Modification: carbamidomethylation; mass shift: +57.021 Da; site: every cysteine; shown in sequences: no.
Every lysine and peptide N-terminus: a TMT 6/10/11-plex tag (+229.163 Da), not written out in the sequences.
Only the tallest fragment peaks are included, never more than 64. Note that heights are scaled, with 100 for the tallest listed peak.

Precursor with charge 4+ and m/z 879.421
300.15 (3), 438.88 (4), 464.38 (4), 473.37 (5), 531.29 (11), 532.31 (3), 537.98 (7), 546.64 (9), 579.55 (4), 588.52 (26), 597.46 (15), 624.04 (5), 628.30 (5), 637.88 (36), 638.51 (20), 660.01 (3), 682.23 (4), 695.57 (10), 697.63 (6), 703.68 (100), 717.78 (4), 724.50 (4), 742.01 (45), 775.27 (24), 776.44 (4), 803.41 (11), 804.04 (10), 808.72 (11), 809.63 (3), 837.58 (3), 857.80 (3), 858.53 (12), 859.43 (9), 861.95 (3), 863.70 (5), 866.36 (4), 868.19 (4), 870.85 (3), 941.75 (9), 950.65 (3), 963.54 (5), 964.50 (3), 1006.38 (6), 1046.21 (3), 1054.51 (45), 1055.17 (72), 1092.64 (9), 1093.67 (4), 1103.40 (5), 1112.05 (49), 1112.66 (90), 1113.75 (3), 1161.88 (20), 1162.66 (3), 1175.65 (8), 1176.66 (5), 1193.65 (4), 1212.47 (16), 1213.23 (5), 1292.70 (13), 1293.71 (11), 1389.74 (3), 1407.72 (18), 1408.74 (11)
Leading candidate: GEDPFTSETVDPEM(+15.99)EGDDNLGGEDKK
Probability: 99%
Close rivals: none
Modifications: oxidation on M14; Elemental formula: C139[13C]12H235N32[15N]3O58S; Calculated mass: 3513.6550 Da; Explained intensity: 57%; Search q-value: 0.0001; Protein's organism: Homo sapiens; Neutral mass: 3513.655 Da; Residues whose order the peaks leave open: G1-D3, F5-S7, G16-D18, N19-L20, G21-K26
Assignments: 703.68 -> y15^3; 1112.05 -> y16^2; 1054.51 -> y15^2; 742.01 -> y16^3; 775.27 -> b5 or y10^2; 1161.88 -> y17^2; 1407.72 -> b11; 1212.47 -> y18^2 or b20^2; 597.46 -> b9^2; 1292.70 -> b10; 858.53 -> b6-H2O; 1408.74 -> b11 isotope; 531.29 -> b3; 808.72 -> y18^3 or b13-H2O^2; 803.41 -> y11^2; 1293.71 -> b10 isotope; 546.64 -> y6^2; 941.75 -> y13^2; 1092.64 -> b8; 1175.65 -> b9-H2O; 1006.38 -> y14^2; 628.30 -> b4; 1176.66 -> b9-H2O isotope; 963.54 -> b7; 868.19 -> y12^2; 1093.67 -> b8 isotope; 1193.65 -> b9; 1389.74 -> b11-H2O; 532.31 -> b3 isotope; 660.01 -> y8^2; 964.50 -> b7 isotope

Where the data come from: Derived from Homo sapiens. The sample: run type: fraction series; strain: Jurkat; material: cells; health: T-cell acute lymphoblastic leukemia cell line; time: 4 hours; tmt channels: vehicle (DMSO) x3, ALV1 1 µM, ALV2 1 µM; fraction: 21. For digestion, trypsin was used. Run on Orbitrap Fusion Lumos, fragmented with CID. Expect fragment mass errors of up to 0.5 m/z.